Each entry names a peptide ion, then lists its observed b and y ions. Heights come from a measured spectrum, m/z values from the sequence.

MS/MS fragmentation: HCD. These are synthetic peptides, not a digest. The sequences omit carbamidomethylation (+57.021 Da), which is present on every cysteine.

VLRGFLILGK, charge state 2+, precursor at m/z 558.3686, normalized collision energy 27
147.113	30	y1
204.134	84	y2
317.218	50	y3
343.721	3	b6 2+
369.261	5	b3
400.263	5	b7 2+
430.302	7	y4
686.435	31	b6
747.476	5	y7
799.519	96	b7
912.603	100	b8
969.624	42	b9

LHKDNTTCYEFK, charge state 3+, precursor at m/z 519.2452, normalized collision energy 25
147.113	20	y1
251.150	42	b2
294.181	72	y2
304.661	3	b5 2+
355.185	11	b6 2+
373.663	13	y5 2+
405.709	20	b7 2+
423.224	8	y3
424.186	10	y6 2+
485.724	9	b8 2+
567.256	10	b9 2+
586.287	39	y4
608.315	5	b5
631.777	42	b10 2+
653.293	76	y10 2+
705.311	9	b11 2+
709.363	4	b6
721.822	100	y11 2+
746.318	98	y5
847.365	40	y6
948.413	3	y7
1177.483	4	y9

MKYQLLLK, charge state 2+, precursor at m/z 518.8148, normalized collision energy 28
147.113	25	y1
260.143	16	b2
260.197	11	y2
373.281	5	y3
423.206	4	b3
453.295	25	y7 2+
486.365	5	y4
614.424	10	y5
664.349	4	b5
777.487	100	y6
890.517	6	b7
905.582	20	y7

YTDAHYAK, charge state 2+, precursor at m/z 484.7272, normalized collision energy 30
147.113	23	y1
218.150	8	y2
265.118	18	b2
352.672	5	y6 2+
381.213	19	y3
403.196	28	y7 2+
518.272	20	y4
588.241	18	b5
589.309	32	y5
704.336	100	y6
805.384	78	y7

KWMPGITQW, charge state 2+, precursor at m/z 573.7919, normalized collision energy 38
205.097	94	y1
315.182	18	b2
333.156	19	y2
407.718	5	b7 2+
434.203	11	y3
446.222	100	b3
543.275	3	b4
600.296	76	b5
701.362	52	y6
713.380	60	b6
814.428	17	b7
942.487	11	b8

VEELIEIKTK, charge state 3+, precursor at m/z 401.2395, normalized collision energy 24
147.113	9	y1
229.118	67	b2
245.173	16	y4 2+
248.160	20	y2
309.695	4	y5 2+
358.161	19	b3
366.237	26	y6 2+
376.255	33	y3
422.779	28	y7 2+
471.245	17	b4
487.300	66	y8 2+
489.340	46	y4
551.821	89	y9 2+
584.329	3	b5
618.382	100	y5
731.466	63	y6
844.550	21	y7

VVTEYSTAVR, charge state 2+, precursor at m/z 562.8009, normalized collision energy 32
175.119	6	y1
199.144	22	b2
274.187	2	y2
300.192	3	b3
345.224	3	y3
429.234	1	b4
446.272	6	y4
533.304	23	y5
696.367	47	y6
825.410	22	y7
926.458	100	y8
1025.526	8	y9

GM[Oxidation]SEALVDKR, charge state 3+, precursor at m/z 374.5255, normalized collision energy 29
152.111	1	y2 2+
175.119	30	y1
205.064	8	b2
209.624	2	y3 2+
259.158	11	y4 2+
303.214	100	y2
315.700	14	y5 2+
351.219	26	y6 2+
415.740	5	y7 2+
418.241	50	y3
459.256	16	y8 2+
517.309	47	y4
630.393	27	y5
701.430	41	y6
830.473	2	y7

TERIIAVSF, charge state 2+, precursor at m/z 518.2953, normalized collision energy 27
166.086	53	y1
253.118	88	y2
342.706	4	b6 2+
352.187	3	y3
387.199	2	b3
392.240	2	b7 2+
423.224	2	y4
435.756	5	b8 2+
500.283	3	b4
613.367	12	b5
684.404	41	b6
783.472	100	b7
805.493	2	y7
870.504	37	b8

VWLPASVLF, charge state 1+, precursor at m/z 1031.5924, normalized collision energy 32
279.170	18	y2
286.155	100	b2
399.239	22	b3
567.329	18	b5
633.361	42	y6
654.361	18	b6
746.445	7	y7
753.429	19	b7

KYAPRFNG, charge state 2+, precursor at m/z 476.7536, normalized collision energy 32
292.166	5	b2
363.203	3	b3
493.252	2	y4
590.305	39	y5
661.342	83	y6
824.405	100	y7

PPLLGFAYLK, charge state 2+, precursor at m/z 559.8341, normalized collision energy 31
147.113	67	y1
195.113	7	b2
260.197	31	y2
308.197	23	b3
421.281	23	b4
423.260	7	y3
511.308	100	y9 2+
625.371	7	b6
696.408	41	b7
698.387	42	y6
811.471	61	y7
859.471	73	b8
924.555	44	y8
972.555	19	b9
1021.608	79	y9

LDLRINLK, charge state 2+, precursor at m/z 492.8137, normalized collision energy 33
147.113	48	y1
229.118	10	b2
244.166	3	y4 2+
260.197	12	y2
363.219	4	b6 2+
374.240	5	y3
378.758	100	y6 2+
436.272	8	y7 2+
487.324	5	y4
498.303	12	b4
611.388	10	b5
643.425	4	y5
725.430	49	b6
756.509	17	y6
838.515	22	b7
871.536	25	y7